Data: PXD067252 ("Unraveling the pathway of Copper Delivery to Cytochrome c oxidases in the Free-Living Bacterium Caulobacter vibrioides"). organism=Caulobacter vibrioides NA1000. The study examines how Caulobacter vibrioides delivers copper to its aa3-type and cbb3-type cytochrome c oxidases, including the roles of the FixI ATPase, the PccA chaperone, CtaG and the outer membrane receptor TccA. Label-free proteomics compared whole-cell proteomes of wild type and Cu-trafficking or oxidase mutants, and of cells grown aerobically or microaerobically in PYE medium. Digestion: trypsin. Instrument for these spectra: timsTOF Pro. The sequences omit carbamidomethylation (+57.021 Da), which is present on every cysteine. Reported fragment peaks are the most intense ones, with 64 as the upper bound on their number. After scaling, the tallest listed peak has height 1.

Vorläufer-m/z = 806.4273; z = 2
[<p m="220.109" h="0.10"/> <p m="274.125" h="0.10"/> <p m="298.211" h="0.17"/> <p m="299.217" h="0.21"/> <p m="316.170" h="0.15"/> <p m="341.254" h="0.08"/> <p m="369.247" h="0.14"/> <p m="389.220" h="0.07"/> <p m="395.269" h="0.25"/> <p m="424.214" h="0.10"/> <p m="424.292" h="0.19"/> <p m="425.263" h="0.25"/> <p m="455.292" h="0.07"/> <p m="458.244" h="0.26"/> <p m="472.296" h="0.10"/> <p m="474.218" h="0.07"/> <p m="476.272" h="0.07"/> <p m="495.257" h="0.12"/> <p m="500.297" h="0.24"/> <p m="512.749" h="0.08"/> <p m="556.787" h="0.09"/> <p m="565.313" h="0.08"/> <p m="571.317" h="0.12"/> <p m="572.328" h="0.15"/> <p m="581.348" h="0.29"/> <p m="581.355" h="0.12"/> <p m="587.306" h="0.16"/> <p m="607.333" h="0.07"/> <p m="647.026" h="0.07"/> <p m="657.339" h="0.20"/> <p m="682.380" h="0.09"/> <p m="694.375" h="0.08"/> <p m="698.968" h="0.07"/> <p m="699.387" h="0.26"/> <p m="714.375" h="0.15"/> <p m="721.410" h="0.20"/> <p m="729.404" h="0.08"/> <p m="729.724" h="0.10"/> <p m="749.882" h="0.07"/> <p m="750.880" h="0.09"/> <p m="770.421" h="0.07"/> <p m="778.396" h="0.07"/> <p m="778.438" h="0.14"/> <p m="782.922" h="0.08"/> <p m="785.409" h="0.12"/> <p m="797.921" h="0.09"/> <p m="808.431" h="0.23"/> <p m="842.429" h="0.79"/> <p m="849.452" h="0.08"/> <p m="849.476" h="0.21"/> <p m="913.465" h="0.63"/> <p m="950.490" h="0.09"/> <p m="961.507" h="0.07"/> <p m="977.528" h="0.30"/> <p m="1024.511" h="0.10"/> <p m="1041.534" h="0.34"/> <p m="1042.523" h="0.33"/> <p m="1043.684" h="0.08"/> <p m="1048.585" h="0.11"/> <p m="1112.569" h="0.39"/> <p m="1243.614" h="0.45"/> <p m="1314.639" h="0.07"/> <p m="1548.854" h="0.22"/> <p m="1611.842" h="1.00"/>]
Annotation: 425.263 [y3 +LHR]; 581.355 [y5 +GV]; 785.409 [y7 +GM[Oxidation]]; 842.429 [y8 +G]; 913.465 [y9 +A]; 1041.534 [y10 +Q]; 1112.569 [y11 +A]; 556.787 [y11 2+]; 1243.614 [y12 +M]; 1314.639 [y13 +A]; 714.375 [y14 2+ +I]; 749.882 [y15 2+ +A]; 298.211 [b3 +LAI]; 369.247 [b4 +A]; 500.297 [b5 +M]; 571.317 [b6 +A]; 699.387 [b7 +Q]; 770.421 [b8 +A]; 721.410 [y7-CH4SO]; 778.438 [y8-CH4SO]; 849.476 [y9-CH4SO]; 977.528 [y10-CH4SO]; 1024.511 [y10-NH3]; 512.749 [y10-NH3 2+]; 341.254 [a4]; 472.296 [a5]; 797.921 [precursor-NH3 2+]; 1611.842 [precursor]; 274.125 [int. AMA]; 316.170 [int. IAM]
Match: LAIAMAQAGGM[Oxidation]GVLHR (99%)
Molecular formula: C68H118N22O19S2
Monoisotopic mass: 1610.8385 Da
Matched intensity: 61%
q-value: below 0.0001
Protein's organism: Caulobacter vibrioides